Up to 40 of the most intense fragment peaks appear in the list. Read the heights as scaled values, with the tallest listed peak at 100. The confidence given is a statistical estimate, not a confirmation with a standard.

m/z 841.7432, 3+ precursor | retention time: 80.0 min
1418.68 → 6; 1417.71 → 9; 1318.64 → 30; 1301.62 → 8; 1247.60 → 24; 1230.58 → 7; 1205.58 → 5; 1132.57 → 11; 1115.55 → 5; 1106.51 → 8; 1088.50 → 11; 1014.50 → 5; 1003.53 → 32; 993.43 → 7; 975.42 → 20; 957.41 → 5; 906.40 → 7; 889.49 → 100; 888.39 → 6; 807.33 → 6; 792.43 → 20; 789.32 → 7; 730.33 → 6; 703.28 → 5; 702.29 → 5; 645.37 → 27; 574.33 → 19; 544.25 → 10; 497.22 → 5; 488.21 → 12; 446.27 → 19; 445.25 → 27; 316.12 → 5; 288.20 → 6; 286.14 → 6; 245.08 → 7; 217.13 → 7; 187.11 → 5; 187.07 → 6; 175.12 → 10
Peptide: VSNSGGSMSVSLVADENPFAQSALR, 99%
Elemental formula: C105H171N31O39S
Calculated monoisotopic mass: 2522.2071 Da
Cleavages seen: 16 of 24
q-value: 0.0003
Protein's organism: Rattus norvegicus
Observed mass: 2522.208 Da
What each peak is: y8 = 889.49; y9 = 1003.53; y12 = 1318.64; y8 2+ = 445.25; y6 = 645.37; y11 = 1247.60; y7 = 792.43; b11-H2O = 975.42; y5 = 574.33; y4 = 446.27; int ENPF = 488.21; y10 = 1132.57; b12-H2O = 1088.50; y1 = 175.12; y13 = 1417.71; b12 = 1106.51; y12-NH3 = 1301.62; b11 = 993.43; b9-H2O = 789.32; y11-NH3 = 1230.58; int DE = 245.08; b10 = 906.40; int AD = 187.07; b9 = 807.33; b10-H2O = 888.39; int VAD = 286.14; y2 = 288.20; y10-NH3 = 1115.55; b2 = 187.11; b13 = 1205.58; b8-NH3 = 703.28; b8-H2O = 702.29; int ADE = 316.12

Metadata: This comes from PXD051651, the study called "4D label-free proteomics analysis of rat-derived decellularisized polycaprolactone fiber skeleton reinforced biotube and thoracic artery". Species of origin: Rattus norvegicus. Conditions of this sample: material: decellularized polycaprolactone fiber reinforced biotube. The enzyme used for digestion was trypsin. The instrument in this experiment was Orbitrap Fusion; ions were fragmented by HCD.